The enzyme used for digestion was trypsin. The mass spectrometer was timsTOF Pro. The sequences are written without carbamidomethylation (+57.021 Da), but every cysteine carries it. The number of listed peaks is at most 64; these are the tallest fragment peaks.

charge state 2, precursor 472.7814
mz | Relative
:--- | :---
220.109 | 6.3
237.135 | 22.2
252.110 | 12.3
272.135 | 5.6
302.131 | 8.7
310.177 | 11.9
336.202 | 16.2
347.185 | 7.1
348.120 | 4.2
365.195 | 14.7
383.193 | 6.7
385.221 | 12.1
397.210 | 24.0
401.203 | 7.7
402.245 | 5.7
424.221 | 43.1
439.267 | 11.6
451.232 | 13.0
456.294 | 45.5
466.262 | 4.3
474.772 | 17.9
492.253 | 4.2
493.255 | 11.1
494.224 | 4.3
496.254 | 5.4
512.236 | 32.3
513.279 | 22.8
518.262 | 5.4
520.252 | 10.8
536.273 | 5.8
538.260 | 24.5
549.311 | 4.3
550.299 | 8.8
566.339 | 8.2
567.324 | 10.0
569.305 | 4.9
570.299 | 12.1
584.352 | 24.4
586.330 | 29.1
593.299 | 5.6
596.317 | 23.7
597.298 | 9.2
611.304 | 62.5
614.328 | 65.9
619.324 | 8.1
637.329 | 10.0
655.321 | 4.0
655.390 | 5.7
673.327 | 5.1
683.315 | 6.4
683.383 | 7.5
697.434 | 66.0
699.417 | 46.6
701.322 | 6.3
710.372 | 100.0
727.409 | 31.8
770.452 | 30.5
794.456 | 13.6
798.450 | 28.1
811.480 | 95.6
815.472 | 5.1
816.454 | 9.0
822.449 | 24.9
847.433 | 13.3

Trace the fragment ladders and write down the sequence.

A precursor at m/z 472.7814 with charge 2+ means a neutral mass of 943.548 Da.

b series read N-terminus first; origin at a proton (1.007):
b2 272.135: +271.128 = possibly D + R (order not shown)
b3 385.221: +113.086 = L/I
b4 513.279: +128.058 = Q
b5 614.328: +101.049 = T
b6 727.409: +113.081 = L/I
b7 798.450: +71.041 = A
Subtract the last b ion from the whole peptide (MH+, less water): 128.09 = K

Combined: [271.128]LQTLAK. These steps give only the mass of each gap. I and L are not distinguished.

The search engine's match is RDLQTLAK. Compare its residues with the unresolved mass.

- RD: calculated 271.128, observed 271.128
Whole peptide: calculated 943.545 Da, measured 943.548.

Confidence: 0.95
Fragment annotation:
b5	614.328
a6	699.417
b6	727.409
y7-H2O	770.452
a5	586.330
b7	798.450
b5-H2O	596.317
b4	513.279
b3	385.221
b5-NH3	597.298
b2	272.135
b4-NH3	496.254
Looks chimeric with: VHVVDSYK (2+, m/z 473.76): b2 237.135, y2 310.177, b3 336.202, y3 397.210, y4 512.236, b5 550.299, y5 611.304, b6 637.329, y6 710.372, y7 847.433